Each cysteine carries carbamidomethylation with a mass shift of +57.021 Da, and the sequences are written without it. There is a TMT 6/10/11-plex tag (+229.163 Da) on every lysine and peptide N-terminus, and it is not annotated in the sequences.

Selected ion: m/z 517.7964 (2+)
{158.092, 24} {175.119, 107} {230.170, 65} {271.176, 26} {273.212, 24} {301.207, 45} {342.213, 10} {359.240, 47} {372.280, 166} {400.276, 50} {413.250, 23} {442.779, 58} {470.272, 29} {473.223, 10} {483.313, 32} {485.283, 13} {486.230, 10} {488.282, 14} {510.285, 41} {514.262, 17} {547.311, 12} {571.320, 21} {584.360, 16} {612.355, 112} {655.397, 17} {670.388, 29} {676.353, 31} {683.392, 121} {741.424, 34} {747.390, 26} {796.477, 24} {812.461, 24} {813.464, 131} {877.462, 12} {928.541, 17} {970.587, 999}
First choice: AVM(ox)EALR, probability 99%
Formula: C41[13C]4H80N11[15N]O13S; Calculated mass: 1033.5793 Da; Error: -1.0 ppm; Matched intensity: 42%; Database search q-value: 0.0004; Protein match: Leucine-rich PPR motif-containing protein, mitochondrial (Lrpprc, Q6PB66); Location: 424-430; Stretches of unproven order: none
Marked peaks:
158.092 y_1-NH3
175.119 y_1
230.170 tag ion
271.176 y_2-NH3
273.212 a_1
301.207 b_1
342.213 y_3-NH3
359.240 y_3
372.280 a_2
400.276 b_2
470.272 y_4-H2O
483.313 b_3-CH4SO
488.282 y_4
547.311 b_3
571.320 y_5-CH4SO
612.355 b_4-CH4SO
670.388 y_6-CH4SO
676.353 b_4
683.392 b_5-CH4SO
747.390 b_5
796.477 b_6-CH4SO

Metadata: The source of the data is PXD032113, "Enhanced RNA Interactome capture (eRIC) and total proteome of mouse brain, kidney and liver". The sample originates from Mus musculus. The sample: strain: C57BL/6J; genotype: wild type. Protease for the digest: trypsin. The instrument in this experiment was Orbitrap Fusion Lumos.